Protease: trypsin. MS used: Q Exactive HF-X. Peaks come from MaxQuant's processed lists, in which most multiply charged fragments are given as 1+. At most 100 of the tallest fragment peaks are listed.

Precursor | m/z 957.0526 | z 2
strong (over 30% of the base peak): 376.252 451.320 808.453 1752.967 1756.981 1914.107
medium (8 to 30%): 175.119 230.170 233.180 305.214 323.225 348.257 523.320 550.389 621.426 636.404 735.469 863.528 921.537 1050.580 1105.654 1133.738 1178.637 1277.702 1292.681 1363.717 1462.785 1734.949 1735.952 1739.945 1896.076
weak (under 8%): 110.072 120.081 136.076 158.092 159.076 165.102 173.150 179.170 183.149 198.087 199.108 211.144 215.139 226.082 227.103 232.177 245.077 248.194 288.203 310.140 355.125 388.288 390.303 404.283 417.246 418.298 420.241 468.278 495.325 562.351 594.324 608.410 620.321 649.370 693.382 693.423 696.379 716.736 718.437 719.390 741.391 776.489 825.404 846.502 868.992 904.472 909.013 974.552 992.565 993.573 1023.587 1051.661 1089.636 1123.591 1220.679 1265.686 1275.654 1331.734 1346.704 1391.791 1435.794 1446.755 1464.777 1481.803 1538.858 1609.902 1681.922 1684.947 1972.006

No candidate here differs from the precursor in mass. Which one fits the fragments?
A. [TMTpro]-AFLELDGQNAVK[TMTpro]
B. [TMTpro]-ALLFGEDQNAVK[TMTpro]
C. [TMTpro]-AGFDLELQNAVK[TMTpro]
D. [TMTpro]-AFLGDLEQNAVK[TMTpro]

D, which is [TMTpro]-AFLGDLEQNAVK[TMTpro].

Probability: 99%
Fragment assignments:
y1: 451.320
y2: 550.389
y3: 621.426
y4: 735.469
y5: 863.528
y6: 992.565
y7: 1105.654
y8: 1220.679
y9: 1277.702
b1: 376.252
b2: 523.320
b3: 636.404
b4: 693.423
b5: 808.453
b6: 921.537
b7: 1050.580
b8: 1178.637
b9: 1292.681
b10: 1363.717
b11: 1462.785
y4-NH3: 718.437
y5-NH3: 846.502
y6-H2O: 974.552
b9-NH3: 1275.654
a1: 348.257
a2: 495.325
a3: 608.410
imm F: 120.081
tag ion: 305.214